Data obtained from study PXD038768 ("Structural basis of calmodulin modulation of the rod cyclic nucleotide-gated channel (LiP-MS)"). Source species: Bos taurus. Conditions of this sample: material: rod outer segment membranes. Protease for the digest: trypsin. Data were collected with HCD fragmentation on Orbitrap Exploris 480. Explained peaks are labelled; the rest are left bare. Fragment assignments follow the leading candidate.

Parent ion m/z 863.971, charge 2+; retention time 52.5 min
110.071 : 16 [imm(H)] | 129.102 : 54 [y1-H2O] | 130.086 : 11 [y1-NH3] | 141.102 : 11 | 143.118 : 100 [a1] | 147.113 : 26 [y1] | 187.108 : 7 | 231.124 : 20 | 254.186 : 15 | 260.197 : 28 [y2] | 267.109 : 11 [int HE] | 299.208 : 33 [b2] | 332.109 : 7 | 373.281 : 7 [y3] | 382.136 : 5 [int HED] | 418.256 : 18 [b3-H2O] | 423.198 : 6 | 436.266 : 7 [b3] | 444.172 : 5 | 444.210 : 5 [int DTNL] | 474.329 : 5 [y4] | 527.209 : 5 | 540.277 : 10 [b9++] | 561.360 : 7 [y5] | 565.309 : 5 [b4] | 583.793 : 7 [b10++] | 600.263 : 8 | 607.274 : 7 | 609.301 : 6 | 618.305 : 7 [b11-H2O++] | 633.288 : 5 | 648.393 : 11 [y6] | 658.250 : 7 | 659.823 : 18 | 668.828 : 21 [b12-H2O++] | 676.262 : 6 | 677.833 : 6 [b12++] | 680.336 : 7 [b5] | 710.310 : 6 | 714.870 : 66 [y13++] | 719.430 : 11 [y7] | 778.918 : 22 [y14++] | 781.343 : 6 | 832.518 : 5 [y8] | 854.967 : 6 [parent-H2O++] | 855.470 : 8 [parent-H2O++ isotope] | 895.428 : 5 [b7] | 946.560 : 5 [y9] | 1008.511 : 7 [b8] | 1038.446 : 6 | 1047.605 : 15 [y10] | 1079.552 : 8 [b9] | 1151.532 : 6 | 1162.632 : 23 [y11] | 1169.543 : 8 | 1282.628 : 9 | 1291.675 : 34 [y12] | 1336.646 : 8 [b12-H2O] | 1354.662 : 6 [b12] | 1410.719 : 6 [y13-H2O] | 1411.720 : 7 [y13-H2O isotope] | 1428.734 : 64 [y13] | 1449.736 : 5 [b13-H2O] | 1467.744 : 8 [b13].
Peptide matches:
1. (cam)-IKHEDTNLASSTIIK | moderate